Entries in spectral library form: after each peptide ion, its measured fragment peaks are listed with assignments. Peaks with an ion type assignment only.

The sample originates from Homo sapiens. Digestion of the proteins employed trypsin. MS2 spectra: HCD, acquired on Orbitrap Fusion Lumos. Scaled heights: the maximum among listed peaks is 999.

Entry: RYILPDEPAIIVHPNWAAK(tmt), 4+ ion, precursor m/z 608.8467
- 110.071  221 = imm H
- 141.102  166 = PA-CO internal
- 169.097  178 = PA internal
- 212.102  81 = PN internal
- 213.086  215 = PD internal
- 230.170  130 = whole tag
- 235.118  74 = HP internal
- 237.134  86 = VH internal
- 282.181  163 = PAI internal
- 342.129  158 = PDE internal
- 350.219  130 = IVH internal
- 376.276  268 = y1
- 395.266  133 = PAII internal
- 405.261  75 = a3
- 433.257  162 = b3
- 447.313  362 = y2
- 458.267  110 = y6^2
- 463.303  89 = IIVH internal
- 494.333  76 = PAIIV internal
- 518.348  444 = y3
- 526.796  116 = y7^2
- 546.340  612 = b4
- 631.394  92 = PAIIVH internal
- 632.872  127 = y9^2
- 689.414  206 = y10^2
- 704.429  206 = y4
- 724.933  150 = y11^2
- 741.394  83 = b6-NH3
- 758.420  918 = b6
- 773.460  207 = y12^2
- 818.469  145 = y5
- 859.467  247 = a7
- 887.462  540 = b7
- 915.525  999 = y6
- 1052.585  117 = y7
- 1055.552  77 = b9
How sure: very high, 99%

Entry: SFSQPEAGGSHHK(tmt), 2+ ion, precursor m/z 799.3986
- 207.112  656 = a2
- 216.098  54 = SQ internal
- 227.102  79 = PE internal
- 230.169  151 = whole tag
- 235.107  335 = b2
- 298.138  95 = PEA internal
- 304.128  106 = b3-H2O
- 322.144  50 = b3
- 376.276  430 = y1
- 426.239  84 = y6^2
- 461.756  295 = y7^2
- 513.334  575 = y2
- 526.284  65 = y8^2
- 547.247  53 = b5
- 565.797  105 = y9-H2O^2
- 574.803  999 = y9^2
- 629.830  144 = y10-H2O^2
- 630.318  200 = y10-NH3^2
- 650.396  183 = y3
- 682.353  103 = y11^2
- 737.428  87 = y4
- 794.444  110 = y5
- 851.465  333 = y6
- 922.502  211 = y7
- 1051.554  138 = y8
- 1130.590  48 = y9-H2O
- 1148.597  904 = y9
How sure: very high, 99%

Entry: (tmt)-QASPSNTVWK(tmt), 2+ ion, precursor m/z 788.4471
- 230.170  999 = whole tag
- 330.234  148 = a1
- 358.229  399 = b1
- 376.276  390 = y1
- 429.267  314 = b2
- 488.300  80 = a3
- 516.298  433 = b3
- 562.355  455 = y2
- 661.422  147 = y3
- 762.474  151 = y4
- 779.450  114 = precursor-H2O^2
- 779.944  184 = precursor-NH3^2
- 814.427  144 = b6
- 915.471  229 = b7
- 963.535  86 = y6
- 1014.536  231 = b8
- 1060.603  428 = y7
- 1147.635  128 = y8
- 1200.630  71 = b9
- 1218.657  209 = y9
How sure: very high, 99%

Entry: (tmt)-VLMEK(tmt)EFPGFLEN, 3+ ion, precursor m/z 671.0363
- 120.080  545 = imm F
- 133.060  255 = y1
- 230.170  353 = whole tag
- 244.092  245 = y2-H2O
- 302.150  145 = FPG internal
- 329.238  179 = b1
- 442.322  107 = b2
- 530.335  184 = b5^2
- 594.857  602 = b6^2
- 668.391  636 = b7^2
- 668.893  720 = b7^2 isotope
- 745.428  580 = b9^2
- 745.930  999 = b9^2 isotope
- 818.963  328 = b10^2
How sure: very high, 99%